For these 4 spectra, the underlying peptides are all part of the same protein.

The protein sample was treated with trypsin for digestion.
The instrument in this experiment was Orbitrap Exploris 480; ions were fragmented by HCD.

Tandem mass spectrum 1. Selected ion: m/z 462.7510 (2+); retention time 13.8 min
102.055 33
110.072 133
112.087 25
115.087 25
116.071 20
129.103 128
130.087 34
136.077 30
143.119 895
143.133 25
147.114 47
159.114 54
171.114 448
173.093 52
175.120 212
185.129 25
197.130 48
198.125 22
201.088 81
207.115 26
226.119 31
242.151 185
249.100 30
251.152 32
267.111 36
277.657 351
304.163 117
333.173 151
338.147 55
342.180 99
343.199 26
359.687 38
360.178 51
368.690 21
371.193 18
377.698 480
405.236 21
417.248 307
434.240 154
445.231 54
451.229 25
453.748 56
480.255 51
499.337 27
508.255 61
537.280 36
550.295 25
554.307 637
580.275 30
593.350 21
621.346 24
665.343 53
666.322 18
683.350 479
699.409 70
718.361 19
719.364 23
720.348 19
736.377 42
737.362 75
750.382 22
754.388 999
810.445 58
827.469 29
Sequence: GLAEHLER
Estimated probability: 0.99
Marked peaks:
102.055 33 E immonium
110.072 133 H immonium
112.087 25 R-17 immonium
115.087 25 ?
116.071 20 ?
129.103 128 ?
130.087 34 ?
136.077 30 ?
143.119 895 a2
143.133 25 ?
147.114 47 ?
159.114 54 ?
171.114 448 b2
173.093 52 AE-28 internal
175.120 212 y1
185.129 25 LA internal
197.130 48 ?
198.125 22 ?
201.088 81 AE internal
207.115 26 ?
226.119 31 ?
242.151 185 b3
249.100 30 EH-18 internal
251.152 32 HL internal
267.111 36 EH internal
277.657 351 y4^2
304.163 117 y2
333.173 151 y5-18^2
338.147 55 AEH internal
342.180 99 y5^2
343.199 26 a4
359.687 38 ?
360.178 51 ?
368.690 21 y6-18^2
371.193 18 b4
377.698 480 y6^2
405.236 21 ?
417.248 307 y3
434.240 154 y7^2
445.231 54 ?
451.229 25 LAEH internal
453.748 56 parent-18^2
480.255 51 a5
499.337 27 ?
508.255 61 b5
537.280 36 y4-17
550.295 25 ?
554.307 637 y4
580.275 30 ?
593.350 21 ?
621.346 24 ?
665.343 53 y5-18
666.322 18 y5-17
683.350 479 y5
699.409 70 ?
718.361 19 ?
719.364 23 ?
720.348 19 ?
736.377 42 y6-18
737.362 75 y6-17
750.382 22 b7
754.388 999 y6
810.445 58 ?
827.469 29 ?

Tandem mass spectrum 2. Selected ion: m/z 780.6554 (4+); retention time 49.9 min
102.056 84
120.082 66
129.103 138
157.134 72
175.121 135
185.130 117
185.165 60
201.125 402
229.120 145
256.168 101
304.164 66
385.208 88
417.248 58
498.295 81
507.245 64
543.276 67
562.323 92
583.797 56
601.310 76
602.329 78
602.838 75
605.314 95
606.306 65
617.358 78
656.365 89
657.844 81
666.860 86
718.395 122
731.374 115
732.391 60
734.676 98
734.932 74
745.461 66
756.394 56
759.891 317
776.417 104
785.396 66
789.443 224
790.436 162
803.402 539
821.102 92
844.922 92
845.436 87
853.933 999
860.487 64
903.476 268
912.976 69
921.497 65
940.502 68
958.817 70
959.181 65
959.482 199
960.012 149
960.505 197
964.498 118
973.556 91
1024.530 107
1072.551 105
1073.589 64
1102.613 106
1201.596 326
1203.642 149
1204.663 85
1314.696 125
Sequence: DLSTELGKDIELVTSGEETELDKTVIER
Estimated probability: 0.99
Marked peaks:
102.056 84 E immonium
120.082 66 ?
129.103 138 ?
157.134 72 ?
175.121 135 y1
185.130 117 ?
185.165 60 ?
201.125 402 a2
229.120 145 b2
256.168 101 ?
304.164 66 y2
385.208 88 ?
417.248 58 y3
498.295 81 y4-18
507.245 64 ?
543.276 67 ?
562.323 92 ?
583.797 56 ?
601.310 76 b11^2
602.329 78 y10^2
602.838 75 ?
605.314 95 ?
606.306 65 ?
617.358 78 y5
656.365 89 ?
657.844 81 b12^2
666.860 86 y11^2
718.395 122 ?
731.374 115 y12^2
732.391 60 ?
734.676 98 ?
734.932 74 ?
745.461 66 y6
756.394 56 ?
759.891 317 y13^2
776.417 104 ?
785.396 66 ?
789.443 224 ?
790.436 162 ?
803.402 539 y14^2
821.102 92 y22^3
844.922 92 y15-18^2
845.436 87 ?
853.933 999 y15^2
860.487 64 y7
903.476 268 y16^2
912.976 69 ?
921.497 65 ?
940.502 68 ?
958.817 70 ?
959.181 65 ?
959.482 199 b9
960.012 149 y17^2
960.505 197 ?
964.498 118 y26^3
973.556 91 y8
1024.530 107 y18^2
1072.551 105 b10
1073.589 64 ?
1102.613 106 y9
1201.596 326 b11
1203.642 149 y10
1204.663 85 ?
1314.696 125 b12

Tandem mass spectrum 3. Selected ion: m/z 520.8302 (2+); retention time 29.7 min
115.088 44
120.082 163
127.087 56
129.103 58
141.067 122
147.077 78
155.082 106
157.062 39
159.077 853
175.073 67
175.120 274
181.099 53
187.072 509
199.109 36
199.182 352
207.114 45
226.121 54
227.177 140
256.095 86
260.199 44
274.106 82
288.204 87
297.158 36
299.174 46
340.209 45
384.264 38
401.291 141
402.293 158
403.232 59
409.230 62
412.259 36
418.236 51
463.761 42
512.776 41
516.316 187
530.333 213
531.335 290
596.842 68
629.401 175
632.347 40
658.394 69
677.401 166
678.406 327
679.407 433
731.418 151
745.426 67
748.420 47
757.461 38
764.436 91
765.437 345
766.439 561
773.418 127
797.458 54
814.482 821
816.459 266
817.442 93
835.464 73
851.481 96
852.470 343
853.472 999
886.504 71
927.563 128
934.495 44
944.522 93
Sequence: LLGQILVER
Estimated probability: 0.99
Marked peaks:
115.088 44 ?
120.082 163 ?
127.087 56 ?
129.103 58 ?
141.067 122 ?
147.077 78 ?
155.082 106 ?
157.062 39 ?
159.077 853 ?
175.073 67 ?
175.120 274 y1
181.099 53 ?
187.072 509 ?
199.109 36 ?
199.182 352 a2
207.114 45 ?
226.121 54 ?
227.177 140 b2
256.095 86 ?
260.199 44 ?
274.106 82 ?
288.204 87 ?
297.158 36 ?
299.174 46 LGQ internal
340.209 45 ?
384.264 38 a4
401.291 141 ?
402.293 158 ?
403.232 59 y3
409.230 62 ?
412.259 36 b4
418.236 51 ?
463.761 42 ?
512.776 41 ?
516.316 187 y4
530.333 213 ?
531.335 290 ?
596.842 68 ?
629.401 175 y5
632.347 40 ?
658.394 69 ?
677.401 166 ?
678.406 327 ?
679.407 433 ?
731.418 151 ?
745.426 67 ?
748.420 47 ?
757.461 38 y6
764.436 91 ?
765.437 345 ?
766.439 561 ?
773.418 127 ?
797.458 54 y7-17
814.482 821 y7
816.459 266 ?
817.442 93 ?
835.464 73 ?
851.481 96 ?
852.470 343 ?
853.472 999 ?
886.504 71 ?
927.563 128 y8
934.495 44 ?
944.522 93 ?
Probable co-eluting peptide: DASSFELIR, 2+, precursor 519.27. Ions: b2 187.072; b3 274.106; y2 288.204; y3 401.291; y4 530.333; y5 677.401; y6 764.436

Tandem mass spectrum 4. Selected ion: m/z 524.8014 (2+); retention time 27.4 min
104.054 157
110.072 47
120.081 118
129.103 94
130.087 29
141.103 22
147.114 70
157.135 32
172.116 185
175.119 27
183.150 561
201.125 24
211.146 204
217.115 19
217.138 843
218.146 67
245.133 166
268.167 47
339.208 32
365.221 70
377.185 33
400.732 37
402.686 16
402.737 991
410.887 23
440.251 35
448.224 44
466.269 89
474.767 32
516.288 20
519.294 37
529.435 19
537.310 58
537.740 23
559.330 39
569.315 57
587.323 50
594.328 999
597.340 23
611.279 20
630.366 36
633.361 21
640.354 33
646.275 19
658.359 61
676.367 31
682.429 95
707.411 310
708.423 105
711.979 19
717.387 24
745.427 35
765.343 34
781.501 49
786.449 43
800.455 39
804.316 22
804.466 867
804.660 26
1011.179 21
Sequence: MLPIGATFAK
Estimated probability: 0.99
Marked peaks:
104.054 157 M immonium
110.072 47 ?
120.081 118 F immonium
129.103 94 y1-18
130.087 29 y1-17
141.103 22 ?
147.114 70 y1
157.135 32 ?
172.116 185 ?
175.119 27 ?
183.150 561 LP-28 internal
201.125 24 y2-17
211.146 204 LP internal
217.115 19 ?
217.138 843 a2
218.146 67 ?
245.133 166 b2
268.167 47 PIG internal
339.208 32 PIGA internal
365.221 70 y3
377.185 33 GATF internal
400.732 37 ?
402.686 16 ?
402.737 991 y8^2
410.887 23 ?
440.251 35 PIGAT internal
448.224 44 ?
466.269 89 y4
474.767 32 ?
516.288 20 parent-17^2
519.294 37 y5-18
529.435 19 ?
537.310 58 y5
537.740 23 ?
559.330 39 ?
569.315 57 ?
587.323 50 PIGATF internal
594.328 999 y6
597.340 23 ?
611.279 20 ?
630.366 36 ?
633.361 21 ?
640.354 33 ?
646.275 19 ?
658.359 61 ?
676.367 31 ?
682.429 95 ?
707.411 310 y7
708.423 105 ?
711.979 19 ?
717.387 24 ?
745.427 35 ?
765.343 34 ?
781.501 49 ?
786.449 43 y8-18
800.455 39 ?
804.316 22 ?
804.466 867 y8
804.660 26 ?
1011.179 21 ?

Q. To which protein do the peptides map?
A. Chemotaxis protein CheA (C3Y92_11455, A0A4V0YQX3, Solidesulfovibrio carbinolicus).

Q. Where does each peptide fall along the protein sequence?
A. LLGQILVER (251-259), GLAEHLER (357-364), MLPIGATFAK (378-387), DLSTELGKDIELVTSGEETELDKTVIER (394-421).

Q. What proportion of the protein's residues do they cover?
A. The coverage comes to 55 of 700 residues, or 8%.